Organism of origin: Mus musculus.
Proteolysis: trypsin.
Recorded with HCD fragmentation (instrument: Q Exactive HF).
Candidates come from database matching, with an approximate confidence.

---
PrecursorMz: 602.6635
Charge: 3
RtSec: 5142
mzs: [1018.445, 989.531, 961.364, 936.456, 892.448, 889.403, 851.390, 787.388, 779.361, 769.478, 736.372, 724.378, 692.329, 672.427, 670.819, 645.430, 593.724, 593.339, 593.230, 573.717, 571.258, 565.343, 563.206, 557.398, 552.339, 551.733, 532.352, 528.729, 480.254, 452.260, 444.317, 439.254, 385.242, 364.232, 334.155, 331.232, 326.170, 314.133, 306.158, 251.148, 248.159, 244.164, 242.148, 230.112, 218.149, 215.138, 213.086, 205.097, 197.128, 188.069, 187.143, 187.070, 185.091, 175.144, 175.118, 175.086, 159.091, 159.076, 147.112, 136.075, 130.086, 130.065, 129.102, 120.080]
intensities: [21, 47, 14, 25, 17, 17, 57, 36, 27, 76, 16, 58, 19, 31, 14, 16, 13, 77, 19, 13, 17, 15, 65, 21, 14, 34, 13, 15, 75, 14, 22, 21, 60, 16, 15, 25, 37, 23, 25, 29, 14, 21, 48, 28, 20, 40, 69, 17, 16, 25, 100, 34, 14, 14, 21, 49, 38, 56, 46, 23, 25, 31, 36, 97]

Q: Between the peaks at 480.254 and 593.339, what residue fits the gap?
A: The gap comes to 113.085. The residue that fits is leucine or isoleucine (L/I), residue mass 113.084.

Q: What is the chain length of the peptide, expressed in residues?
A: Residues: 16.

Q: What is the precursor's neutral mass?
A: 1804.969 Da; that is (m/z − 1.00728) times 3.

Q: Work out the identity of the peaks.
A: {"147.112": "y1+ +K", "218.149": "y2+ +A", "331.232": "y3+ +L", "444.317": "y4+ +I", "557.398": "y5+ +I", "672.427": "y6+ +D", "769.478": "y7+ +P", "385.242": "y7++", "230.112": "b2+ +TQ", "480.254": "b4+ +IH", "593.339": "b5+ +I", "724.378": "b6+ +M", "936.456": "b8+ +PD", "129.102": "y1-H2O+", "130.086": "y1-NH3+", "213.086": "b2-NH3+", "326.170": "b3-NH3+", "452.260": "a4+", "565.343": "a5+", "314.133": "internal PDT", "364.232": "internal IHI", "439.254": "internal PDII", "552.339": "internal PDIIL"}

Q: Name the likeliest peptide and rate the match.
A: {"TQIHIMPDTPDIILAK": 0.99}